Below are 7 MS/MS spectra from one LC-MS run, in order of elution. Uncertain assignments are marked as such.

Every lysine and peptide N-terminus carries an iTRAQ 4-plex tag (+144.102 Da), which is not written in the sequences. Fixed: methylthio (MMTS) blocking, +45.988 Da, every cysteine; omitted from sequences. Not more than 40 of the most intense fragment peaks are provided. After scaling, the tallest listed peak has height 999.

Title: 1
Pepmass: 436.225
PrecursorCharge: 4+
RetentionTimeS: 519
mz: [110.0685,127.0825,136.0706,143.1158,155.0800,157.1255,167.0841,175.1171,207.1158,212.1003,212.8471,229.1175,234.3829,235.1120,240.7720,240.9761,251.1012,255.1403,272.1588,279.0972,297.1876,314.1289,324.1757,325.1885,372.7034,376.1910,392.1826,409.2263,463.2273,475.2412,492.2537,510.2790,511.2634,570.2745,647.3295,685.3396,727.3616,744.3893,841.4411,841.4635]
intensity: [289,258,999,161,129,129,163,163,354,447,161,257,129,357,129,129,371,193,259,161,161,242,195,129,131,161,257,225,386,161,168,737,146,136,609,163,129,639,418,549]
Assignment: unidentified

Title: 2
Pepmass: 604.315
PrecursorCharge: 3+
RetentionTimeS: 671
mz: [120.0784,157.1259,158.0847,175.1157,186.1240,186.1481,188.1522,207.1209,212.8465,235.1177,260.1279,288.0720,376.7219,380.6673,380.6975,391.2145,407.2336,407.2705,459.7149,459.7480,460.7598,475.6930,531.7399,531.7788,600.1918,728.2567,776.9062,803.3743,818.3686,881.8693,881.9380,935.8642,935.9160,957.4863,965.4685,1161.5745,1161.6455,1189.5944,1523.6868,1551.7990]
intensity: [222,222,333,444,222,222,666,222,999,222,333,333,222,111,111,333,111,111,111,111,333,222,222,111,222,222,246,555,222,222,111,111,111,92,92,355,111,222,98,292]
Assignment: DPHRPAEDVAFSVAR
Assignment confidence: 60%
Assignments: immonium F at 120.0784, y1 at 175.1157, b9 at 1161.5745, y14 at 1551.7990

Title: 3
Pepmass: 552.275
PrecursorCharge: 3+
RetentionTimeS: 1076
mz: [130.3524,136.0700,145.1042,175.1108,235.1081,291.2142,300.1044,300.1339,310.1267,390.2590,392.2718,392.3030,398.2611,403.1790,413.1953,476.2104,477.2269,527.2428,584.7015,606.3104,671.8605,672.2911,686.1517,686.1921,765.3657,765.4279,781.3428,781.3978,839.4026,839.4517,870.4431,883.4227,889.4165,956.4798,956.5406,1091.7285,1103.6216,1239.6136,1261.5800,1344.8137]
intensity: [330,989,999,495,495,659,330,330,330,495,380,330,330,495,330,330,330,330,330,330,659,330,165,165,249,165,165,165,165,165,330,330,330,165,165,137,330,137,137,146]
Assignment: not identified

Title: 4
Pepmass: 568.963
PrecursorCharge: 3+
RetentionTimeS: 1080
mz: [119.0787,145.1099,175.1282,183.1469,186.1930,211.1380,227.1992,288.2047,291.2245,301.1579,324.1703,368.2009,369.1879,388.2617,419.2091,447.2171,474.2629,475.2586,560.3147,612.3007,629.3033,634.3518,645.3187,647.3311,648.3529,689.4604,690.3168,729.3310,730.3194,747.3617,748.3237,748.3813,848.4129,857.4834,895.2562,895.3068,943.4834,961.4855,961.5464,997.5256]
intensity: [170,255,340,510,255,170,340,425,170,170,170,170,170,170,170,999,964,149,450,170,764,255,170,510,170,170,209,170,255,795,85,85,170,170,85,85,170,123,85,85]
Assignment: unassigned

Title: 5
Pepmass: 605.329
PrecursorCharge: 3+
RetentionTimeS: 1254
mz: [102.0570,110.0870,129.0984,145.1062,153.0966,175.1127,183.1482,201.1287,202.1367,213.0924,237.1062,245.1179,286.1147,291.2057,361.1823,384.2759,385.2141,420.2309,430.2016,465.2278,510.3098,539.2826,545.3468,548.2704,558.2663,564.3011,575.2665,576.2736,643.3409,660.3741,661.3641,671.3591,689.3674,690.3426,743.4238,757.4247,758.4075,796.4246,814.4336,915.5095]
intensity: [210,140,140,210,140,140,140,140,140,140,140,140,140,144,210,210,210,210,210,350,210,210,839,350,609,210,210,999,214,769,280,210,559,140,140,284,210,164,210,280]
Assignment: unassigned

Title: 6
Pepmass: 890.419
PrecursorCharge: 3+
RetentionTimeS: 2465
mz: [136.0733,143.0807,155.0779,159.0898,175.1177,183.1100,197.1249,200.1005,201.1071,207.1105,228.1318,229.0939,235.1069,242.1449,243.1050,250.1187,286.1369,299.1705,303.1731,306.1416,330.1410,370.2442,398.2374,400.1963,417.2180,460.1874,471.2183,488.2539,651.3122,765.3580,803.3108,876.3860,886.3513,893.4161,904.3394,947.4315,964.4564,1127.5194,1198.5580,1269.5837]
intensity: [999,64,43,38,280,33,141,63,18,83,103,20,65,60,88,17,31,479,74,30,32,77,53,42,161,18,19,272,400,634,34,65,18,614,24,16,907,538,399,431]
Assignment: DGDAIDCCNKYGVSLVFTNVR
Assignment confidence: 60%
Alternatives: PFVGDEQWRMPTAEYNADNQR via the M+1 peak (10%)
Assignments for the first candidate: immonium Y at 136.0733, y1 at 175.1177, b19^2 at 1198.5580

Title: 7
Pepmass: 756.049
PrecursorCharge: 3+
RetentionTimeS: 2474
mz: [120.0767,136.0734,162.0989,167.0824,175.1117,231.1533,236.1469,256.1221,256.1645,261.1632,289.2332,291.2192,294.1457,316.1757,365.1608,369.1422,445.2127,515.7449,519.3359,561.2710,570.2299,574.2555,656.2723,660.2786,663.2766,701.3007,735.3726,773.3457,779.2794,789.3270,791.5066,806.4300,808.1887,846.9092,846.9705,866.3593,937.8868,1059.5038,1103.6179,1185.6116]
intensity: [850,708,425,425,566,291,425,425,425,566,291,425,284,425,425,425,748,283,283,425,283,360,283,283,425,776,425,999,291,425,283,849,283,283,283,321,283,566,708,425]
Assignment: GNEEQAYNIPSLAALSSAMR
Assignment confidence: 60%
Assignments: immonium Y at 136.0734, internal-LAA at 256.1645, b2 at 316.1757, b3 at 445.2127, b4 at 574.2555, y7 at 735.3726, b6 at 773.3457, y8 at 806.4300

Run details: Origin (species): Corchorus olitorius. The study asks how the extracellular matrix (cell wall) proteome of jute seedlings changes over time after infection with the stem rot fungus Macrophomina phaseolina. An uninfected control and samples taken at 24, 48 and 96 hours post infection were labelled with iTRAQ 4-plex, pooled, split by SCX into eight fractions and analysed by LC-MS/MS, with four biological replicates described. ECM proteins extracted with CaCl2 buffer from seedlings, acetone washed, trypsin digested, iTRAQ 4-plex labelled, pooled, SCX fractionated into 8 fractions, nanoLC-MS/MS on TripleTOF 6600 in IDA mode. Experimental condition: run type: fraction series; material: seedling extracellular matrix; extract: CaCl2-extracted cell wall proteins; itraq mix: uninfected control (114), Macrophomina phaseolina infected 24 h (115), 48 h (116), 96 h (117); fraction: SCX fraction 4. The proteins had been digested by trypsin. The peptides were measured on TripleTOF 6600.